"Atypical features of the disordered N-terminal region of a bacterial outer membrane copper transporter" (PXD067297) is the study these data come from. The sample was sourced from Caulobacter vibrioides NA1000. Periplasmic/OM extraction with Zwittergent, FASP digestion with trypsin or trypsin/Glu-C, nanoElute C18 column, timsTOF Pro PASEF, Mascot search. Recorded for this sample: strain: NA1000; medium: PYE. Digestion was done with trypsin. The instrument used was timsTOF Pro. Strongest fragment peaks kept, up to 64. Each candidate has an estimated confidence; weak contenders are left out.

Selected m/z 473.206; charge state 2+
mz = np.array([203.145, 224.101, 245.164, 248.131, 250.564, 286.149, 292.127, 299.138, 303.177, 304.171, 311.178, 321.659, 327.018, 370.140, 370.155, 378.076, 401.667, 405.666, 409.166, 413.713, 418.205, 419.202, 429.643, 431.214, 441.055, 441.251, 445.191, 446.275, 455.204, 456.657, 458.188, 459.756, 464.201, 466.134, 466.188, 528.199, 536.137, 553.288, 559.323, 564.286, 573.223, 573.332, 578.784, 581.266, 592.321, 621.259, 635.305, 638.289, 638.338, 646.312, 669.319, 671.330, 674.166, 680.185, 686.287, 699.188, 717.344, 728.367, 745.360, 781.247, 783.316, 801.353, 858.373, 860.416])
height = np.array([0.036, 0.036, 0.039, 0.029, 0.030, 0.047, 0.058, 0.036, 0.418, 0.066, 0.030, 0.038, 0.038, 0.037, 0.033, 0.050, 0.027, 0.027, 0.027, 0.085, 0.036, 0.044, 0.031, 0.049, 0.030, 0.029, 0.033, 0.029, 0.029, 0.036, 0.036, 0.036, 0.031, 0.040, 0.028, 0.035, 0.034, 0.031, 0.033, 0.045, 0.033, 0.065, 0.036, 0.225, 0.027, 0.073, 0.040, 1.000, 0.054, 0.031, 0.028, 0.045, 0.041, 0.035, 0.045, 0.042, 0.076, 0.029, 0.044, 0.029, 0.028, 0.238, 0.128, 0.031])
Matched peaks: {"303.177": "y2+", "418.205": "y3+", "581.266": "y4+", "638.289": "y5+", "801.353": "y6+", "858.373": "y7+", "286.149": "y2-NH3+", "621.259": "y5-NH3+", "464.201": "prec-H2O++"}
Sequence: SGYGYDQR - 99%
Elemental formula: C40H56N12O15
Matched intensity: 51%
Bonds covered: 6 of 7
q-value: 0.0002
Protein: Myo-inositol 2-dehydrogenase IdhA (idhA, A0A0H3C7V9)
Location: 230-237